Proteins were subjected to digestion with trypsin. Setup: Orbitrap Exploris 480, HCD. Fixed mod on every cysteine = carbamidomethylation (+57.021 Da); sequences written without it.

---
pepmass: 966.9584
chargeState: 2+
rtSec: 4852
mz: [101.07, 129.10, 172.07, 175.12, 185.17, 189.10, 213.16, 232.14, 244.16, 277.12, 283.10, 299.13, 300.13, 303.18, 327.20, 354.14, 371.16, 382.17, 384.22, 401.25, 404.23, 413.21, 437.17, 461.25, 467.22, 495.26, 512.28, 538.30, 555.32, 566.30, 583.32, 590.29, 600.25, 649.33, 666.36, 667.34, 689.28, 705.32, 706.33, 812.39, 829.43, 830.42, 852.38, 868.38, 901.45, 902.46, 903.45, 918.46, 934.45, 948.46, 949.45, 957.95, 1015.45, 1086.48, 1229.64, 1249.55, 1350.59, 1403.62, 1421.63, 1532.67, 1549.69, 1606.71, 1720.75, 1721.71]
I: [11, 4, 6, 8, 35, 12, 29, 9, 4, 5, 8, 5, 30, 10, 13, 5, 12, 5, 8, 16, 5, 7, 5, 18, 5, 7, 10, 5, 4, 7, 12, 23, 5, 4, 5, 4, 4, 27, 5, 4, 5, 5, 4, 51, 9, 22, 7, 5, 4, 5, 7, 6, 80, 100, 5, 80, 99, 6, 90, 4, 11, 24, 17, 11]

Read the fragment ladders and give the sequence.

Precursor m/z = 966.9584, charge = 2+, neutral mass = 1931.902 Da.

We read the y series from the C-terminus, starting from water plus a proton (19.018):
y1 175.12: +156.10 = R
y2 232.14: +57.02 = G
y3 303.18: +71.04 = A
y4 404.23: +101.05 = T
y5 461.25: +57.02 = G
y6 590.29: +129.04 = E
y7 705.32: +115.03 = D
y8 868.38: +163.06 = Y
y9 1015.45: +147.07 = F
y10 1086.48: +71.03 = A
y11 1249.55: +163.07 = Y
y12 1350.59: +101.04 = T
y13 1421.63: +71.04 = A
y14 1549.69: +128.06 = Q
y15 1606.71: +57.02 = G
y16 1720.75: +114.04 = N
Between the last y ion and the whole peptide (MH+): 212.16 = possibly L/I + V (order not shown)

Starting from a proton (1.007), the b series reads from the N-terminus:
b2 213.16: +212.15 = possibly L/I + V (order not shown)
b3 327.20: +114.04 = N
b4 384.22: +57.02 = G
b5 512.28: +128.06 = Q
b6 583.32: +71.04 = A
b? 918.46: +335.14 = a gap, not read here

Putting the steps together: (212.15 Da)NGQATYAFYDEGTAGR. This is not a full sequence.

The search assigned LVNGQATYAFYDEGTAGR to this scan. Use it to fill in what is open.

212.15: LV, 212.152 by calculation
Whole peptide: calculated 1931.901 Da, measured 1931.902.

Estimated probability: 99%
Fragment annotation: 175.12 y1, 232.14 y2, 303.18 y3, 404.23 y4, 461.25 y5, 590.29 y6, 705.32 y7, 868.38 y8, 1015.45 y9, 1086.48 y10, 1249.55 y11, 1350.59 y12, 1421.63 y13, 1549.69 y14, 1606.71 y15, 1720.75 y16, 213.16 b2, 327.20 b3, 384.22 b4, 512.28 b5, 583.32 b6, 918.46 b9, 1403.62 y13-H2O, 1532.67 y14-NH3, 495.26 b5-NH3, 566.30 b6-NH3, 666.36 b7-H2O, 667.34 b7-NH3, 829.43 b8-H2O, 185.17 a2, 555.32 a6, 957.95 prec-H2O^2, 172.07 NG internal, 300.13 NGQ internal, 371.16 NGQA internal, 101.07 immonium Q